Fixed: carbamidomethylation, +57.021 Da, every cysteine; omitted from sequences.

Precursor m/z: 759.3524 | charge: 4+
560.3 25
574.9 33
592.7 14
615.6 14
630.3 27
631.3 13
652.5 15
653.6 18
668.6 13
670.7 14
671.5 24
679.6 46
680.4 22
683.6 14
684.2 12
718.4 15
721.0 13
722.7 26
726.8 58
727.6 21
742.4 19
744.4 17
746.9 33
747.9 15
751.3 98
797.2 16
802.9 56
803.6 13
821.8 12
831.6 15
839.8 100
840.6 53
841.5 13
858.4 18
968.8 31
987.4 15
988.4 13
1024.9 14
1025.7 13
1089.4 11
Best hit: DKQVQPRSPAEVNNNPCLENNGGCSHL
ID confidence: probable
Mods: only the fixed ones
Calculated monoisotopic mass: 3033.3781 Da
Precursor error: +0.8 ppm
Share of listed intensity explained: 36%
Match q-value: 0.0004
Protein: Low-density lipoprotein receptor-related protein 2 (LRP2, P98164)
Position in protein: 2330-2356
Order not fixed by the main ion series: D1-V12, P16-L18, G22-H26
Assigned peaks:
mz,ion
630.3,y6
631.3,y6 M+1
668.6,b12^2+
679.6,y12^2+
744.4,y7
802.9,b21^3+
839.8,b15^2+
858.4,y8
968.8,b26^3+
987.4,y9
1024.9,b18^2+
1089.4,b19^2+

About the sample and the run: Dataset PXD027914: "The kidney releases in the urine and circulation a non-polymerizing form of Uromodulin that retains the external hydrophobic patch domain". The sample was obtained from Homo sapiens. Recorded for this sample: method: Orbitrap Fusion Lumos, chymotrypsin digest, CID. The proteins had been digested by chymotrypsin. Fragment ions were generated by CID. Fragment m/z values are accurate only to about 0.5.